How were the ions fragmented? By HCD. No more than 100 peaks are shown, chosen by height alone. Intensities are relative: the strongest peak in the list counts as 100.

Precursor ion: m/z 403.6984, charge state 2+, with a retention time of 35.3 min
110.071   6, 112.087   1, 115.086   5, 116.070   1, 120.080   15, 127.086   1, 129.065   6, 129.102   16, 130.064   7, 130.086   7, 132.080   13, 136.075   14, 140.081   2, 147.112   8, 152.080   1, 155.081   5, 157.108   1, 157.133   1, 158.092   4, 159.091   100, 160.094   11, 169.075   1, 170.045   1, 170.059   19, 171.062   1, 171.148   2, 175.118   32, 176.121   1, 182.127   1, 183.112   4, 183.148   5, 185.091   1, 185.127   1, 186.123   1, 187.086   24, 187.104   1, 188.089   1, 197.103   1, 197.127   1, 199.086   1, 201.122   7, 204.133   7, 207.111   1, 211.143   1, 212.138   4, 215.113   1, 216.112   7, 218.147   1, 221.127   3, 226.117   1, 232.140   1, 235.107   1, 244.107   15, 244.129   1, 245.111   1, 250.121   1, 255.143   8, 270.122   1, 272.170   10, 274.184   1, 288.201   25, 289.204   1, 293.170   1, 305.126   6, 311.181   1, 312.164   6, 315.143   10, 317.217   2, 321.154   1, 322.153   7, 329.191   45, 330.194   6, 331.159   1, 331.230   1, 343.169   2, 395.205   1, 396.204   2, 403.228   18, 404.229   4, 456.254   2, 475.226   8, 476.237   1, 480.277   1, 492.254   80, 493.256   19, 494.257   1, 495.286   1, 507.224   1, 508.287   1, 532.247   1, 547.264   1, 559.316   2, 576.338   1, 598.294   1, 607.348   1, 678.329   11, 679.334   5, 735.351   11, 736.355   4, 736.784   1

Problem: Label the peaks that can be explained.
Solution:
175.118,y1
272.170,y2
329.191,y3
492.254,y4
678.329,y5
735.351,y6
129.065,b2
315.143,b3
157.108,y1-H2O
158.092,y1-NH3
255.143,y2-NH3
311.181,y3-H2O
312.164,y3-NH3
475.226,y4-NH3
331.159,y5-NH3(2+)
127.086,internal-GP-CO
155.081,internal-GP
216.112,internal-GW-CO
244.107,internal-GW
112.087,imm(R-NH3)
136.075,imm(Y)
159.091,imm(W)
160.094,imm(W)+i
176.121,y1+i
245.111,internal-GW+i
330.194,y3+i
493.256,y4+i
494.257,y4+2i
679.334,y5+i
736.355,y6+i

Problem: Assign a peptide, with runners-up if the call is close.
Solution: AGWYGPR
ID confidence: firm, 99%
Other candidates: -

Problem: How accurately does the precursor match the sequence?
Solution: Expected m/z 403.7008; deviation -6.0 ppm.